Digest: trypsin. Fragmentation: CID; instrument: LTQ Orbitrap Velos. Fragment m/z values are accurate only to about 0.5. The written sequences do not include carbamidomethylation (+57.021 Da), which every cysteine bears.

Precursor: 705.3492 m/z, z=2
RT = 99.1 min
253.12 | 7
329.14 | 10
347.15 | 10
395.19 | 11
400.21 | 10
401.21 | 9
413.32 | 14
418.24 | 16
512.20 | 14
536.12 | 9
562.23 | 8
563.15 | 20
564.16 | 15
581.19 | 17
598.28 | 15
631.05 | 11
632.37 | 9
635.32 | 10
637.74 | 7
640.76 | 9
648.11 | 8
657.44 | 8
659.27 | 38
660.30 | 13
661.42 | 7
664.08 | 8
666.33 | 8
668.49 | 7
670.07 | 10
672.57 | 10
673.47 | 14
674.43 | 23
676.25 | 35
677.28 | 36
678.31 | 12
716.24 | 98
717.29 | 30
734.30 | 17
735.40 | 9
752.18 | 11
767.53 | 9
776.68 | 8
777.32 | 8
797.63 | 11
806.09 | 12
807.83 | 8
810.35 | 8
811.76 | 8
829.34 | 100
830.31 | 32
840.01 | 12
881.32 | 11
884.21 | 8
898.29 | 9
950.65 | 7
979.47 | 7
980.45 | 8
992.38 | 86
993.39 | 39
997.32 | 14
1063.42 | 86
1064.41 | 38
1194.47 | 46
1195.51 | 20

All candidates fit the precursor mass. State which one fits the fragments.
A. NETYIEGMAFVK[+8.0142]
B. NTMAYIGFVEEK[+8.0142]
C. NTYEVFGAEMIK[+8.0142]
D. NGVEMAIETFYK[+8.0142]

It's B: NTMAYIGFVEEK[+8.0142]. b and y ions with a match: 5 for A, 15 for B, 5 for C and 2 for D.

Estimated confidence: very high, 99%
Peak annotations: 347.15 (b3), 395.19 (y3-H2O), 512.20 (y4), 563.15 (b5-H2O), 581.19 (b5), 648.11 (y11^2+), 659.27 (y5), 660.30 (y5 iso1), 666.33 (a6), 676.25 (b6-H2O), 716.24 (y6), 717.29 (y6 iso1), 734.30 (b7-NH3), 735.40 (b7-NH3 iso1), 829.34 (y7), 830.31 (y7 iso1), 881.32 (b8-NH3), 898.29 (b8), 979.47 (b9-H2O), 992.38 (y8), 993.39 (y8 iso1), 997.32 (b9), 1063.42 (y9), 1064.41 (y9 iso1), 1194.47 (y10), 1195.51 (y10 iso1)